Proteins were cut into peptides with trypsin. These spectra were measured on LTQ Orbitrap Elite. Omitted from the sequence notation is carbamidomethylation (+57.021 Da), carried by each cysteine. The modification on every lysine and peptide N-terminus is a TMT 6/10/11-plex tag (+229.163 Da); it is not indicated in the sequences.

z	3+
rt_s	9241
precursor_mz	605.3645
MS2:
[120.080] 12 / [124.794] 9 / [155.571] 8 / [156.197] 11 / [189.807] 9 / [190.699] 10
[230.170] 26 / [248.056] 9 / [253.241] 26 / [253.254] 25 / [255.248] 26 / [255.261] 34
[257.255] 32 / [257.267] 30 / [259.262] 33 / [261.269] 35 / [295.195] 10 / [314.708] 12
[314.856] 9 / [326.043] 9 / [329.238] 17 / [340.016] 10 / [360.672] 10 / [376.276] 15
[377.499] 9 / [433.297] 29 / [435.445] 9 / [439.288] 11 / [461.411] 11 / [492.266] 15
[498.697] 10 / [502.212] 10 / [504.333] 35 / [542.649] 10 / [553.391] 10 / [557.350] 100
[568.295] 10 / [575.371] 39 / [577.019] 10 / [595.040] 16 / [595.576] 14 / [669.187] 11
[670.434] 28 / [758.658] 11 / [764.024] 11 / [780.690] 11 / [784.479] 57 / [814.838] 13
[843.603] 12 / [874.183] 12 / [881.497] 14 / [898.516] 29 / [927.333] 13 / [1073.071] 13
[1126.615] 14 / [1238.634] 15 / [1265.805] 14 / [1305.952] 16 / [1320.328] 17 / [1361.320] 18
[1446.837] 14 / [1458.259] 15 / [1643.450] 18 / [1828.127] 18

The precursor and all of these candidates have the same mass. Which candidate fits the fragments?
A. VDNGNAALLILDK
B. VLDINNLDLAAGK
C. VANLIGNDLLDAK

(B)
The b and y ion matches total 2 for A, 9 for B and 2 for C.

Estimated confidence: 0.99
What each peak is: 557.350 = b(3) | 784.479 = b(5) | 575.371 = y(4) | 504.333 = y(3) | 898.516 = b(6) | 433.297 = y(2) | 670.434 = b(4) | 230.170 = tag ion | 329.238 = b(1) | 376.276 = y(1) | 881.497 = b(6)-NH3